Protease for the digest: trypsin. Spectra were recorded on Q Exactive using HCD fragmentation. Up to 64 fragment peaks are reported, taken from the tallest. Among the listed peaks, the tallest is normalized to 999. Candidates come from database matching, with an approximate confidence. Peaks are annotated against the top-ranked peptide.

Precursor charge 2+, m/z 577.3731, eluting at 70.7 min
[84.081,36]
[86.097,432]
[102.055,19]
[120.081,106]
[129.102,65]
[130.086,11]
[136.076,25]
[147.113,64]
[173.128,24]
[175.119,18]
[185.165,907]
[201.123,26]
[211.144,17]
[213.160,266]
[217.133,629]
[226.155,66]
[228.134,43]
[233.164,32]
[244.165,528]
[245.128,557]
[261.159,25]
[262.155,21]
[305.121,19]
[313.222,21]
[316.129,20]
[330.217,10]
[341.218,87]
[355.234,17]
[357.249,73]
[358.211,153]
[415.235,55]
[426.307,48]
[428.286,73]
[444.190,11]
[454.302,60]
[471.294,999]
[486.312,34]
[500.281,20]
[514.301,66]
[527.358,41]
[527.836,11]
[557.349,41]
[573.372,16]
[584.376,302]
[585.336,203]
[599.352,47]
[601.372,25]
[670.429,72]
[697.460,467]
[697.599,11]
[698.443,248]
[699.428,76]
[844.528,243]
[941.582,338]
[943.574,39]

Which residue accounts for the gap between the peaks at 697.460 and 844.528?
Here the gap is 147.068, a match for phenylalanine (F) with its residue mass of 147.068.

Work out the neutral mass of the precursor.
The calculation (m/z − 1.00728) × 2 returns 1152.732 Da.

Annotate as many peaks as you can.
{"84.08": "imm. K-NH3", "86.10": "imm. L/I", "120.08": "imm. F", "129.10": "y1-H2O", "130.09": "y1-NH3", "147.11": "y1", "185.17": "a2", "211.14": "internal-IP", "213.16": "b2", "217.13": "internal-PF-CO", "226.16": "y2-H2O", "228.13": "internal-GVA", "233.16": "internal-FL-CO", "244.17": "y2", "245.13": "internal-PF", "261.16": "internal-FL", "341.22": "internal-LGVA", "357.25": "y3", "358.21": "internal-IPF", "415.24": "internal-PFLG", "428.29": "y4", "471.29": "y9 2+", "514.30": "internal-PFLGV", "527.36": "y5", "527.84": "y10 2+", "584.38": "y6", "585.34": "internal-PFLGVA", "697.46": "y7", "844.53": "y8", "941.58": "y9"}

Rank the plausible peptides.
#1 VIPFLGVALPK, high

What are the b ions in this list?
b2.